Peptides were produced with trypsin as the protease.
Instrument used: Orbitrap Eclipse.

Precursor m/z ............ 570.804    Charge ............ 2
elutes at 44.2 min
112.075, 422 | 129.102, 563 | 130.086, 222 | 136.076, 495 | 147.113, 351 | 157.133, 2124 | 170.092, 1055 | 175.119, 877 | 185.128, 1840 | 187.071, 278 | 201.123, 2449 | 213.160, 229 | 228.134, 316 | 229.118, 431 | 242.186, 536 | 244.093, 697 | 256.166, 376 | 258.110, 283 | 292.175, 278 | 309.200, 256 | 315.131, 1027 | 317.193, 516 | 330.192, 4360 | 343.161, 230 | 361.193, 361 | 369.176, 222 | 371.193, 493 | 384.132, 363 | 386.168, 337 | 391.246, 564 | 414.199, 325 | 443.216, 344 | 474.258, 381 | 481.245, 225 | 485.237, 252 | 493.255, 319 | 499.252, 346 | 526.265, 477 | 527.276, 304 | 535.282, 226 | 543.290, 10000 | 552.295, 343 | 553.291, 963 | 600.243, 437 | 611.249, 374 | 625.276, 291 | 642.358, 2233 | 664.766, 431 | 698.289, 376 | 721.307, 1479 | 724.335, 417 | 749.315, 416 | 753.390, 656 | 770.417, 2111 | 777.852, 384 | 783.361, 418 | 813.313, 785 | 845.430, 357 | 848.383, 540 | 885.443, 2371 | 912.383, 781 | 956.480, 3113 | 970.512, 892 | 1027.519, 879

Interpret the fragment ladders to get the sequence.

The precursor has m/z 570.804 and charge 2+, which gives a neutral mass of 1139.593 Da.

y ions: C-terminus first, starting mass water plus a proton (19.018):
y1 175.119: +156.101 = R
y3 317.193: +142.074 = a mass that would fit A + A
y5 543.290: +226.097 = tentatively E + P, order unknown
y6 642.358: +99.068 = V
y7 770.417: +128.059 = Q
y8 885.443: +115.026 = D
y9 956.480: +71.037 = A
y10 1027.519: +71.039 = A
From the last y ion to the intact peptide (MH+): 113.08 = L/I

In the b series, reading runs from the N-terminus and begins at a proton (1.007):
b2 185.128: +184.121 = tentatively A + L/I, order unknown
b3 256.166: +71.038 = A
b4 371.193: +115.027 = D
b5 499.252: +128.059 = Q

Together the steps give LAADQV<gap 226.097><gap 142.074>R, with each open stretch written as its mass. L stands for leucine or isoleucine, which have the same mass.

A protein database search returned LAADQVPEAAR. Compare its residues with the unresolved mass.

PE accounts for the 226.097 gap (calc. 226.095).
AA accounts for the 142.074 gap (calc. 142.074).
Calculated mass 1139.593 Da; observed 1139.593 Da.

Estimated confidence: almost certain, 99%
Labelled peaks: 157.133 is a2, 175.119 is y1, 185.128 is b2, 187.071 is internal-AD, 228.134 is internal-QV, 244.093 is internal-DQ, 256.166 is b3, 258.110 is internal-AAD, 315.131 is internal-ADQ, 317.193 is y3, 343.161 is internal-DQV, 369.176 is internal-PEAA, 371.193 is b4, 386.168 is internal-AADQ, 414.199 is internal-ADQV, 481.245 is b5-H2O, 499.252 is b5, 526.265 is y5-NH3, 543.290 is y5, 642.358 is y6, 753.390 is y7-NH3, 770.417 is y7, 885.443 is y8, 956.480 is y9, 1027.519 is y10